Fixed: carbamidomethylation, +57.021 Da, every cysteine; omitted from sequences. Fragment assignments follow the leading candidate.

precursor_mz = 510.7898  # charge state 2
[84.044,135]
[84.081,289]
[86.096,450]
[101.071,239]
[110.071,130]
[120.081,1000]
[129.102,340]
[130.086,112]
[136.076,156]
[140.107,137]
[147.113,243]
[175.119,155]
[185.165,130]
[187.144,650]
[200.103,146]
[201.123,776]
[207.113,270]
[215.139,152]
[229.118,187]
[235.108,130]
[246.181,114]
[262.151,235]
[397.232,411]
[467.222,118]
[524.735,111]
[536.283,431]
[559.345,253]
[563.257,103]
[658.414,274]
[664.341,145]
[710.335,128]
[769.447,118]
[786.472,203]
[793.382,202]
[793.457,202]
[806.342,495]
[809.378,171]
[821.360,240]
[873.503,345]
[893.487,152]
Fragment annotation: 147.113 = y1 +K; 246.181 = y2 +V; 559.345 = y4 +K(prop)E; 658.414 = y5 +V; 786.472 = y6 +Q; 873.503 = y7 +S; 235.108 = b2 +FS; 129.102 = y1-H2O; 130.086 = y1-NH3; 769.447 = y6-NH3; 207.113 = a2; 84.044 = immonium E-H2O; 84.081 = immonium K-NH3; 101.071 = immonium Q; 120.081 = immonium F
Best candidate: FSQVK(prop)EVK
Certainty: 90%
Not ruled out: none
Elemental formula: C47H77N11O14; Calculated monoisotopic mass: 1019.5651 Da; Share of listed intensity explained: 40%; Backbone bonds with an ion: 6 of 7; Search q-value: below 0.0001; Protein match: Glutathione reductase, mitochondrial (GSR, P00390); Species: Homo sapiens; Order not fixed by the main ion series: K5-E6

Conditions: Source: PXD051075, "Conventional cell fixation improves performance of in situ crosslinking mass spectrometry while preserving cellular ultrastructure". Species listed for the study: Escherichia coli and Homo sapiens. Digestion: trypsin. Instrument: Orbitrap Eclipse (fragmentation by HCD).